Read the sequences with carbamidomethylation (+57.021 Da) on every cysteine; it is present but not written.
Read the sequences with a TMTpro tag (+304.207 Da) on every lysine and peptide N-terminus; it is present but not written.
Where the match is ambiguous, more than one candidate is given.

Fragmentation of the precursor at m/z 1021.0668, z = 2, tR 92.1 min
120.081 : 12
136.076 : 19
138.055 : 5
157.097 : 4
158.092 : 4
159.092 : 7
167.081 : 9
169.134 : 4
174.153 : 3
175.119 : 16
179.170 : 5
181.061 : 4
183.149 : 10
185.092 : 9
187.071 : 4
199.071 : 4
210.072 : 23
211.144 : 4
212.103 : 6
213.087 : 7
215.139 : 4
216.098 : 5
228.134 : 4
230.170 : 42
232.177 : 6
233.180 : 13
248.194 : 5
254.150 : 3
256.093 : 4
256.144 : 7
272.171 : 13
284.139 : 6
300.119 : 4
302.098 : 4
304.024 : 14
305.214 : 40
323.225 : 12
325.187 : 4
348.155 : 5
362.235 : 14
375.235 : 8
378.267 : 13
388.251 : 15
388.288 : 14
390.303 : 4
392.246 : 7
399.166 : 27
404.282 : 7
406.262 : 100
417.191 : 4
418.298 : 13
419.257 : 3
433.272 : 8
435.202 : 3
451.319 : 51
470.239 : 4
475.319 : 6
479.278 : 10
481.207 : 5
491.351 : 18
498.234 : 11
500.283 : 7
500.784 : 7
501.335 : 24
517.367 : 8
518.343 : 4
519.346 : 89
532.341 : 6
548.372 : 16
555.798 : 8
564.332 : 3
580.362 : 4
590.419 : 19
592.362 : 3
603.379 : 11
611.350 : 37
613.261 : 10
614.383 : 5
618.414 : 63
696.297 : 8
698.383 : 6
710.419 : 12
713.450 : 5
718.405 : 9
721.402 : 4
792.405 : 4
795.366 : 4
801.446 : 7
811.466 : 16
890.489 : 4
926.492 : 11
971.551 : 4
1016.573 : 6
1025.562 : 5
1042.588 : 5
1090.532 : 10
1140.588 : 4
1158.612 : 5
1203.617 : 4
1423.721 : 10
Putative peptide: TIVPWDVDTVCK
Reliability: 99%
PTMs: only the fixed ones
Chemical formula: C80[13C]14H151N17[15N]4O26S
Theoretical neutral mass: 2040.1211 Da
Precursor mass error: -1.0 ppm
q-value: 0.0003
Precursor neutral mass: 2040.119 Da
Assignments: 159.09 is immonium W, 256.14 is int(PW-CO), 284.14 is int(PW), 305.21 is whole tag, 378.27 is a(1), 399.17 is int(PWD), 406.26 is b(1), 451.32 is y(1), 491.35 is a(2), 498.23 is int(VPWD), 501.34 is b(2)-H2O, 519.35 is b(2), 590.42 is a(3), 611.35 is y(2), 613.26 is int(PWDVD), 618.41 is b(3), 710.42 is y(3), 811.47 is y(4), 926.49 is y(5), 1016.57 is b(6), 1025.56 is y(6), 1140.59 is y(7), 1423.72 is y(9)

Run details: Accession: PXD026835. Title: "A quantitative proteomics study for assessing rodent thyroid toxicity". Derived from Rattus norvegicus. Sample details: strain: Wistar (RjHan:WI), male; material: liver; fraction: 2. enzyme=trypsin. The mass spectrometer used was Q Exactive HF, with HCD as the fragmentation method.